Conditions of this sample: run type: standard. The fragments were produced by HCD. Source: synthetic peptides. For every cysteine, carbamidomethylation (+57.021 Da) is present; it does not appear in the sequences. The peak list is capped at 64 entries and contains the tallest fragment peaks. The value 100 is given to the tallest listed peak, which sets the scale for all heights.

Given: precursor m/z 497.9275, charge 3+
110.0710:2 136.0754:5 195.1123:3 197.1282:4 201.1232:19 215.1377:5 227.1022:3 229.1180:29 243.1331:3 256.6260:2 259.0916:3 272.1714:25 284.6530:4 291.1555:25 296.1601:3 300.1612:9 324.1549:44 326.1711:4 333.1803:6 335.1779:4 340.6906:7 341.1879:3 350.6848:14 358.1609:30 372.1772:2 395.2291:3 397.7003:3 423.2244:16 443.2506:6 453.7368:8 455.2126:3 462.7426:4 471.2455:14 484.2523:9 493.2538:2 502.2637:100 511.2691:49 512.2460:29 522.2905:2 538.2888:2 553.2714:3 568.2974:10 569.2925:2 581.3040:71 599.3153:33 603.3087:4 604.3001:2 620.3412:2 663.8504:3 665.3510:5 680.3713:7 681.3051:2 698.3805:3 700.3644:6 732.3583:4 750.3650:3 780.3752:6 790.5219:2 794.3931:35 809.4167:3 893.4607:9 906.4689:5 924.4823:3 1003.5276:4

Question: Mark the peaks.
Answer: y4 502.2637, y5-18 581.3040, y9^2+ 511.2691, internal PPE 324.1549, b7 794.3931, y5 599.3153, b3 358.1609, b2 229.1180, y5-18^2+ 291.1555, y2 272.1714, a2 201.1232, internal PPEV 423.2244, b4 471.2455, b5 568.2974, y5^2+ 300.1612, y4-18 484.2523, b8 893.4607, y8-18^2+ 453.7368, y6-18 680.3713, y6-18^2+ 340.6906, a4 443.2506, internal EI-28 215.1377, y8-18 906.4689, b6 665.3510, y9-18 1003.5276, y8^2+ 462.7426, internal VP 197.1282, internal PEV 326.1711, y6 698.3805, internal PE 227.1022, internal PP 195.1123, y8 924.4823, internal EE 259.0916, y7-18 809.4167, internal EI 243.1331, internal EEI 372.1772

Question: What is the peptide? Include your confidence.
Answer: VEEIPPEVPTEPR (confidence 0.99)

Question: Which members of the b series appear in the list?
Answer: b2, b3, b4, b5, b6, b7 and b8.

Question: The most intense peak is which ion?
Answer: The ion observed at m/z 502.2637 is y4. It represents the last 4 residues (TEPR), charge 1+.

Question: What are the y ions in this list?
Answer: y2, y4, y5, y6, y8 and y9.